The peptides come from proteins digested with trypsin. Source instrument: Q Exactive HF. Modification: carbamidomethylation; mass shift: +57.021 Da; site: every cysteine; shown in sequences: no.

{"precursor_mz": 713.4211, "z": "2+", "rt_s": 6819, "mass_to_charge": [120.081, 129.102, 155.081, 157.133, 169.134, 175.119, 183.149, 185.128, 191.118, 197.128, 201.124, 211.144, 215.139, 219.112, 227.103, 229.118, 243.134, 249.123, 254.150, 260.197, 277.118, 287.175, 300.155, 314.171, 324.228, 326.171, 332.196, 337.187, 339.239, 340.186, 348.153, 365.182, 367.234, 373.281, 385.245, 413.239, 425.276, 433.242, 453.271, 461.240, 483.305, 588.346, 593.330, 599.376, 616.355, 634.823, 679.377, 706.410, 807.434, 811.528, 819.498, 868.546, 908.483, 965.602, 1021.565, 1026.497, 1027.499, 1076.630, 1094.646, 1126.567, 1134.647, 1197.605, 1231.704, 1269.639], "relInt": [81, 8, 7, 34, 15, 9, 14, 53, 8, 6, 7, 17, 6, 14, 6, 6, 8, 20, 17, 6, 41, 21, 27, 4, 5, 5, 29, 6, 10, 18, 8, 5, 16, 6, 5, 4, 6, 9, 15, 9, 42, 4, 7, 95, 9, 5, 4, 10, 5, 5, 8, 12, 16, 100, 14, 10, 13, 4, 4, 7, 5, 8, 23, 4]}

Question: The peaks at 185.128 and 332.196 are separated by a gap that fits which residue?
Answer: Gap: 147.068 | Match: phenylalanine (F) | Residue mass: 147.068

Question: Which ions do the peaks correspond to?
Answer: y_2 +LK (260.197) | y_3 +L (373.281) | y_5 +PQ(deam) (599.376) | y_7 +VI (811.528) | y_8 +G (868.546) | y_9 +P (965.602) | y_9^2+ (483.305) | y_10 +E (1094.646) | b_2 +LA (185.128) | b_3 +F (332.196) | b_4 +E (461.240) | y_1-H2O (129.102) | y_10-H2O (1076.630) | a_2 (157.133) | a_4 (433.242) | internal PG (155.081) | internal IP-CO (183.149) | internal AF-CO (191.118) | internal IP (211.144) | internal Q(deam)L-CO (215.139) | internal AF (219.112) | internal EP (227.103) | internal Q(deam)L (243.134) | internal FE-CO (249.123) | internal PGV (254.150) | internal FE (277.118) | internal IPQ(deam) (340.186) | internal AFE (348.153) | internal PGVI (367.234) | internal IPQ(deam)L (453.271) | internal PGVIPQ(deam) (593.330) | imm(F) (120.081)

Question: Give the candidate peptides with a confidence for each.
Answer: LAFEPGVIPQ(deam)LLK, probability 98%

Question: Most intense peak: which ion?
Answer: Ion y_9 is the peak at m/z 965.602: the last 9 residues (PGVIPQLLK), charge 1+.